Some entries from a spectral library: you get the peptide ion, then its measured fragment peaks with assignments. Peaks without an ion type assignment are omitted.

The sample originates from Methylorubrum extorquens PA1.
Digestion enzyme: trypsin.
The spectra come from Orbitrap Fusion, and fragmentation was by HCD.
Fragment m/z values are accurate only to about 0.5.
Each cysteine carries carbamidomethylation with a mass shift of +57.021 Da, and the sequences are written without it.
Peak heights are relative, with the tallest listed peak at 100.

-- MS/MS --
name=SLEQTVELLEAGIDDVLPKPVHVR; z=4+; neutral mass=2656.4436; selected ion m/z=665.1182
  173.1 / 22.02 "a2"
  175.1 / 16.69 "y1"
  201.1 / 19.03 "b2"
  458.4 / 9.39 "b4"
  580.7 / 38.28 "y10^2"
  607.5 / 12.10 "y5"
  638.1 / 52.15 "y11^2"
  640.5 / 15.09 "b6-18"
  694.8 / 43.48 "y12^2"
  723.3 / 100.00 "y13^2"
  758.7 / 87.94 "y14^2"
  823.4 / 36.01 "y15^2"
  832.6 / 32.13 "y7"
  833.6 / 20.48 "y7+i"
  882.5 / 20.45 "b8-18"
  900.7 / 20.14 "b8"
  936.1 / 10.28 "y17^2"
ID confidence: 99%

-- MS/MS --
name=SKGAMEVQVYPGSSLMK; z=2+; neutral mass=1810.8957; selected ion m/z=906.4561
  129.1 / 40.55 "y1-18"
  216.2 / 27.34 "b2"
  278.2 / 22.58 "y2"
  327.2 / 14.52 "b4-17"
  475.4 / 13.82 "b5"
  604.4 / 30.75 "b6"
  703.5 / 66.89 "b7"
  719.5 / 100.00 "y7"
  814.6 / 18.37 "b8-17"
  882.6 / 49.66 "y8"
  883.6 / 17.93 "y8+i"
  897.6 / 44.99 "parent-18^2"
  930.5 / 24.26 "b9"
  981.7 / 28.43 "y9"
  1092.7 / 24.55 "y10-17"
  1093.7 / 47.04 "b10"
  1109.9 / 29.10 "y10"
  1208.9 / 24.24 "y11"
  1209.7 / 16.57 "y11+i"
  1337.7 / 16.48 "y12"
  1469.0 / 14.25 "y13"
  1597.0 / 21.94 "y15"
ID confidence: 99%

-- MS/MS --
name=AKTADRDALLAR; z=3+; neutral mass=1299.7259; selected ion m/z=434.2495
  158.1 / 2.48 "y1-17"
  175.2 / 6.81 "y1"
  183.2 / 2.35 "b2-17"
  200.1 / 5.08 "b2"
  359.2 / 2.88 "y3"
  408.0 / 12.57 "y7^2"
  428.4 / 8.23 "parent-18^3"
  465.3 / 3.43 "y8^2"
  472.4 / 3.49 "y4"
  500.9 / 11.05 "y9^2"
  542.6 / 12.52 "y10-18^2"
  551.7 / 100.00 "y10^2"
  615.7 / 4.17 "y11^2"
  658.6 / 4.23 "y6"
ID confidence: 99%